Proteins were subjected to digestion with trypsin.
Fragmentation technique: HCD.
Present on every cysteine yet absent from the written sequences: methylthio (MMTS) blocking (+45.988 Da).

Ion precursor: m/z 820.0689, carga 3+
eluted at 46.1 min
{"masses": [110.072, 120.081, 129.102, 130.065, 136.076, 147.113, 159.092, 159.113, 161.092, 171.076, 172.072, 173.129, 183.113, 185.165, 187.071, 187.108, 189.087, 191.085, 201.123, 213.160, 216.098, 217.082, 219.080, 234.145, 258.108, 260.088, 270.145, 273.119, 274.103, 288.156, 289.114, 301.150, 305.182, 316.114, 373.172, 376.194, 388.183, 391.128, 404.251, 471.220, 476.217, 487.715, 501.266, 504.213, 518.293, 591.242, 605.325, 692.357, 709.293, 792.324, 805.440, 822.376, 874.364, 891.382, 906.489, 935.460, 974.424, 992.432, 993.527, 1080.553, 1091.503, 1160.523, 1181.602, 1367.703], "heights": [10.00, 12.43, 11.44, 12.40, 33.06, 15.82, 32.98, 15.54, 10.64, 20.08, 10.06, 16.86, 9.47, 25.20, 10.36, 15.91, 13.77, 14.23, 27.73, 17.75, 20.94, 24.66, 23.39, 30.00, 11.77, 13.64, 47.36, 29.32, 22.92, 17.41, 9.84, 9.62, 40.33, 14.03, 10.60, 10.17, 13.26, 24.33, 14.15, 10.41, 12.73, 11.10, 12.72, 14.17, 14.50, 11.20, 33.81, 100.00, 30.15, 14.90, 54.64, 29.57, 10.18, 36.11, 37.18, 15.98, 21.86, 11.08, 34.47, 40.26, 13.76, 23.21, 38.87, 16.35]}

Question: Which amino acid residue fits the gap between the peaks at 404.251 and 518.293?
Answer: Observed 114.042, residue mass 114.043, matched to asparagine (N).

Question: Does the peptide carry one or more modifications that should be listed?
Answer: Modifications to report: none.

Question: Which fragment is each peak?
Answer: 129.102 [y1-H2O]; 147.113 [y1]; 159.113 [int. VS-CO]; 161.092 [int. TS-CO]; 171.076 [int. TS-H2O]; 173.129 [int. LS-CO]; 183.113 [int. LS-H2O]; 187.108 [int. VS]; 189.087 [int. TS]; 191.085 [a2]; 201.123 [int. LS]; 219.080 [b2]; 234.145 [y2]; 260.088 [int. SGD]; 288.156 [y3-NH3]; 289.114 [int. SSN]; 301.150 [int. SNV]; 305.182 [y3]; 373.172 [int. SGDL]; 388.183 [int. SSNV]; 391.128 [b4]; 404.251 [y4]; 476.217 [a5]; 501.266 [y5-NH3]; 504.213 [b5]; 518.293 [y5]; 591.242 [b6]; 605.325 [y6]; 692.357 [y7]; 792.324 [b8]; 805.440 [y8]; 874.364 [b9-NH3]; 891.382 [b9]; 906.489 [y9]; 974.424 [b10-H2O]; 992.432 [b10]; 993.527 [y10]; 1080.553 [y11]; 1091.503 [b11]; 1160.523 [b12-H2O]; 1181.602 [y12]; 1367.703 [y14]

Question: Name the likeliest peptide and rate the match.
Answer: MSGDLSSNVTVSVTSSTISSNVASK [99%]

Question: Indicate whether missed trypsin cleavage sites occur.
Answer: No.

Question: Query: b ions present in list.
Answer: b2, b4, b5, b6, b8, b9, b10 and b11.